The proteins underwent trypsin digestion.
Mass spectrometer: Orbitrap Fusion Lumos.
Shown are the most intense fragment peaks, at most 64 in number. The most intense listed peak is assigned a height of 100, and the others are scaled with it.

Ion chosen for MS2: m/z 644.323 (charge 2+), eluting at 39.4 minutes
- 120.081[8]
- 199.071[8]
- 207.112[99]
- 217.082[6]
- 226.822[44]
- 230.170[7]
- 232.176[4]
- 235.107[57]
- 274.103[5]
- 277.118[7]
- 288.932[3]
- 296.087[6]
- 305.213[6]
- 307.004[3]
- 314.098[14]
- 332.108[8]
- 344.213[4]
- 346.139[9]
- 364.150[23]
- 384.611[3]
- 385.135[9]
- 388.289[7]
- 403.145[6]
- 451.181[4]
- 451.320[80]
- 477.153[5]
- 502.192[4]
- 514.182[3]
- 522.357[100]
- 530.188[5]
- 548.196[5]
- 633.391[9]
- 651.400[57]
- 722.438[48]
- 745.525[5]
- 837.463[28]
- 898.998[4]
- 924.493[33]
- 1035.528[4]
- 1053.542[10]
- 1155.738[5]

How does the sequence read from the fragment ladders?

The precursor m/z of 644.323 at charge 2+ translates to a neutral mass of 1286.631 Da.

y series, read from the C-terminus, beginning at water plus a proton (19.018):
y1 451.320: +432.302 = K(+304.21)
y2 522.357: +71.037 = A
y3 651.400: +129.043 = E
y4 722.438: +71.038 = A
y5 837.463: +115.025 = D
y6 924.493: +87.030 = S
y7 1053.542: +129.049 = E
MH+ exceeds the last y ion by 234.10, corresponding to maybe A + Y, or F + S, or H + P; order not shown

The b series goes from the N-terminus, and its starting value is a proton (1.007):
b2 235.107: +234.100 = maybe A + Y, or F + S, or H + P; order not shown
b3 364.150: +129.043 = E
b4 451.181: +87.031 = S

These steps get as far as <234.100>ESDAEAK[TMTpro], leaving the gaps open.

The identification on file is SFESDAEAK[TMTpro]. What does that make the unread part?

Gap 234.100 -> SF (234.100)
Its calculated mass is 1286.632 Da, and the precursor gives 1286.631.

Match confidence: 99%
Ions assigned:
- 120.081: imm F
- 199.071: internal ES-H2O
- 207.112: a2
- 217.082: internal ES
- 235.107: b2
- 274.103: internal SDA
- 277.118: internal FE
- 305.213: tag ion
- 314.098: internal ESD-H2O
- 332.108: internal ESD
- 346.139: b3-H2O
- 364.150: b3
- 403.145: internal ESDA
- 451.181: b4
- 451.320: y1
- 522.357: y2
- 548.196: b5-H2O
- 633.391: y3-H2O
- 651.400: y3
- 722.438: y4
- 837.463: y5
- 924.493: y6
- 1035.528: y7-H2O
- 1053.542: y7